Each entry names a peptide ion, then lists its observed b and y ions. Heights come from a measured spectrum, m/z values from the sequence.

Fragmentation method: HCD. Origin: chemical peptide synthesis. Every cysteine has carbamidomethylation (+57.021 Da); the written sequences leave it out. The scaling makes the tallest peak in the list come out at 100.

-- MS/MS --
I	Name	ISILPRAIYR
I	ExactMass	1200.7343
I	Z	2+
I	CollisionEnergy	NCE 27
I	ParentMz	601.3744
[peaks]
175.119	100 y1;
201.123	25 b2;
314.207	42 b3;
338.182	5 y2;
388.232	9 y6++;
427.292	15 b4;
444.774	8 y7++;
501.316	11 y8++;
522.303	12 y4;
544.832	23 y9++;
775.457	9 y6;
864.567	16 b8;
1027.630	74 b9

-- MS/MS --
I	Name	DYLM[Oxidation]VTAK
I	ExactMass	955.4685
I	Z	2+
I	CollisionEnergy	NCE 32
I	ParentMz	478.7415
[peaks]
147.113	18 y1;
218.150	17 y2;
279.098	42 b2;
319.198	35 y3;
339.696	12 y6++;
392.182	8 b3;
418.266	35 y4;
421.228	4 y7++;
539.217	3 b4;
565.301	69 y5;
678.385	100 y6;
841.449	2 y7

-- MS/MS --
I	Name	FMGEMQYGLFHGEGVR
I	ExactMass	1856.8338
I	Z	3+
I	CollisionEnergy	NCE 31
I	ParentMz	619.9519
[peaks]
175.119	19 y1;
279.116	16 b2;
327.670	6 y6++;
331.209	19 y3;
336.138	11 b3;
465.180	5 b4;
486.257	19 y9++;
517.273	45 y5;
567.788	28 y10++;
631.817	14 y11++;
654.332	44 y6;
697.338	40 y12++;
761.859	5 y13++;
790.370	100 y14++;
801.400	42 y7;
855.890	15 y15++;
914.484	13 y8;
971.506	57 y9;
1134.569	37 y10;
1262.628	4 y11

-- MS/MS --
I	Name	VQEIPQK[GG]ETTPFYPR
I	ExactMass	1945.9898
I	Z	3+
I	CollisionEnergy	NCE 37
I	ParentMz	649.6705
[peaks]
175.119	6 y1;
228.134	53 b2;
272.172	25 y2;
340.182	7 y5++;
357.177	49 b3;
435.235	16 y3;
469.259	3 b7++;
470.261	5 b4;
582.303	17 y4;
626.820	2 y9++;
679.356	100 y5;
690.849	2 y10++;
739.375	35 y11++;
780.404	22 y6;
838.420	2 b13++;
881.452	40 y7;
1010.494	35 y8;
1252.632	24 y9;
1380.691	5 y10;
1477.743	8 y11

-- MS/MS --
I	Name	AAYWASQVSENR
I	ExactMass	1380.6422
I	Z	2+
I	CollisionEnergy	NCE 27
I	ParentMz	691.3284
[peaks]
143.081	4 b2;
175.119	3 y1;
289.162	11 y2;
306.145	30 b3;
418.204	8 y3;
492.224	22 b4;
505.237	42 y4;
538.760	14 y9++;
563.261	18 b5;
604.305	29 y5;
620.291	11 y10++;
650.293	3 b6;
732.363	20 y6;
778.352	3 b7;
819.396	90 y7;
877.420	5 b8;
890.433	100 y8;
1076.512	36 y9;
1239.575	5 y10

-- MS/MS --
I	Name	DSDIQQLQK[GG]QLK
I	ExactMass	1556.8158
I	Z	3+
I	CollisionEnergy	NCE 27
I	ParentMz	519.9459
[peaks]
147.113	71 y1;
203.066	53 b2;
260.197	17 y2;
318.093	41 b3;
388.255	18 y3;
431.177	8 b4;
436.272	19 y6++;
559.236	8 b5;
564.330	38 y8++;
620.872	49 y9++;
630.393	37 y4;
678.386	100 y10++;
721.902	34 y11++;
758.452	50 y5;
871.536	26 y6;
999.595	27 y7;
1127.653	9 y8

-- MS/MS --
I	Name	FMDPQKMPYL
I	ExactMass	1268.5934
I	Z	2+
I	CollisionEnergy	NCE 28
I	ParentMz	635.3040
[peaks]
132.102	23 y1;
279.116	40 b2;
295.165	23 y2;
392.218	71 y3;
394.143	58 b3;
438.736	63 y7++;
439.699	6 b7++;
488.225	18 b8++;
496.250	10 y8++;
523.258	20 y4;
619.254	7 b5;
651.353	20 y5;
747.349	18 b6;
779.412	10 y6;
876.465	100 y7;
878.390	72 b7;
975.443	3 b8;
991.492	38 y8;
1122.532	6 y9;
1138.506	16 b9

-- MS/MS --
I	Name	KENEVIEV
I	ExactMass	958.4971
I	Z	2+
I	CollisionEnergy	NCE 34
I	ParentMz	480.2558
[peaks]
118.086	100 y1;
247.129	19 y2;
258.145	11 b2;
300.653	4 b5++;
360.213	4 y3;
372.188	9 b3;
501.230	45 b4;
600.299	98 b5;
713.383	60 b6;
842.425	19 b7

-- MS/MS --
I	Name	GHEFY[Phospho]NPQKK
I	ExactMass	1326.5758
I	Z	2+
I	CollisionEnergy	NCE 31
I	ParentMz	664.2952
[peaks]
147.113	26 y1;
195.088	100 b2;
275.208	20 y2;
324.130	53 b3;
463.166	7 b7++;
500.319	28 y4;
635.784	9 y9++;
714.228	8 b5;
828.271	25 b6;
857.392	10 y6;
1004.460	42 y7;
1053.383	28 b8;
1133.503	43 y8

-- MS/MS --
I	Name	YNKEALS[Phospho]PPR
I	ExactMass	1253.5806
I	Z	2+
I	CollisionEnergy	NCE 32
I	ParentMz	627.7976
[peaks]
175.119	30 y1;
278.114	19 b2;
369.224	100 y3;
489.244	30 y8++;
535.251	22 b4;
536.223	12 y4;
546.266	9 y9++;
606.288	9 b5;
649.307	8 y5;
720.344	17 y6;
849.387	24 y7;
977.482	11 y8

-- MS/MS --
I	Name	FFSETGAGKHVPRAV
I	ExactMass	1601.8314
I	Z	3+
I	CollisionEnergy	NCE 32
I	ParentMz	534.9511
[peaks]
295.144	11 b2;
339.706	5 y6++;
382.176	2 b3;
432.264	3 y8++;
442.277	30 y4;
467.783	3 y9++;
496.293	7 y10++;
541.346	10 y5;
546.817	24 y11++;
611.339	10 y12++;
654.855	100 y13++;
678.405	18 y6;
728.389	22 y14++;
806.500	2 y7;
863.521	5 y8;
934.558	1 y9;
991.580	3 y10;
1092.627	2 y11